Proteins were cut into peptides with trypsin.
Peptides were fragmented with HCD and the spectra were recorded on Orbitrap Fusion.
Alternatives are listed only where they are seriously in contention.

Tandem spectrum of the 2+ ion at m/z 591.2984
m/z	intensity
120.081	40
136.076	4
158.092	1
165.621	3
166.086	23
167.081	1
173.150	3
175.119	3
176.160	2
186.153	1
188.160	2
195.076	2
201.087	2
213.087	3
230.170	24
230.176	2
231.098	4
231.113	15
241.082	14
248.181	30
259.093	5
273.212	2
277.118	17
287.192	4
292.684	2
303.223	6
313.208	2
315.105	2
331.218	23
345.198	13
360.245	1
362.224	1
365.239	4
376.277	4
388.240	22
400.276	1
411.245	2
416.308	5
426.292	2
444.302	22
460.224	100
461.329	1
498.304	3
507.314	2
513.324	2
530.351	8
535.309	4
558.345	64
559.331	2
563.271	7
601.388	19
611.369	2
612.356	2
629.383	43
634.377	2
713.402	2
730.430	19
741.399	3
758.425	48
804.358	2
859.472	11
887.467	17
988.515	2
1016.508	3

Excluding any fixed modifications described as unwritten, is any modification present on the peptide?
Yes, modified as follows: a TMT 6/10/11-plex tag on the N-terminus.

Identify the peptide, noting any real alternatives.
[+229.1629]-TLNAEEEF - 99%

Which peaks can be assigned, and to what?
mz,ion
166.086,y1
331.218,b1
444.302,b2
558.345,b3
629.383,b4
758.425,b5
887.467,b6
1016.508,b7
277.118,y2-H2O
426.292,b2-H2O
611.369,b4-H2O
612.356,b4-NH3
741.399,b5-NH3
303.223,a1
416.308,a2
530.351,a3
601.388,a4
730.430,a5
859.472,a6
988.515,a7
201.087,int AE
231.098,int EE-CO
241.082,int EE-H2O
259.093,int EE
120.081,immonium F
230.170,intact tag

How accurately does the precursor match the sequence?
The deviation from the calculated m/z of 591.2980 is +0.7 ppm.